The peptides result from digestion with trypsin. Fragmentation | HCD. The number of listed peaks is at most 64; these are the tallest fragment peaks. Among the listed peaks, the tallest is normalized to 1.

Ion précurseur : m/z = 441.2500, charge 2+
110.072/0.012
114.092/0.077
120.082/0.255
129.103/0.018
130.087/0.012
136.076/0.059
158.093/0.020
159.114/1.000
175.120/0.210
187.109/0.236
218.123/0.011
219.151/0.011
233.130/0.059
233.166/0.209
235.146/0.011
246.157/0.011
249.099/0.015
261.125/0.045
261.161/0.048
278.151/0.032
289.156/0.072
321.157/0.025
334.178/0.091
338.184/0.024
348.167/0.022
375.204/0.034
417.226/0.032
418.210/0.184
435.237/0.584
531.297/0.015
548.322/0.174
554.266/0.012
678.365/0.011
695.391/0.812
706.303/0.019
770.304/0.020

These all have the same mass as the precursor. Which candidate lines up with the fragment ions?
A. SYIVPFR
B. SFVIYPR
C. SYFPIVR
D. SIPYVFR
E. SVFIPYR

E, namely SVFIPYR. Matched b and y ions: 1 for A, 4 for B, 1 for C, 1 for D and 7 for E.

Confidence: almost certain, 99%
Peak identities:
- 159.114: a2
- 695.391: y5
- 435.237: y3
- 120.082: Imm-F
- 187.109: b2
- 175.120: y1
- 233.166: internal FI-CO
- 418.210: y3-NH3
- 548.322: y4
- 334.178: b3
- 233.130: internal PY-CO
- 136.076: Imm-Y
- 261.161: internal FI
- 261.125: internal PY
- 417.226: y3-H2O
- 321.157: y2-NH3
- 338.184: y2
- 158.093: y1-NH3
- 531.297: y4-NH3
- 678.365: y5-NH3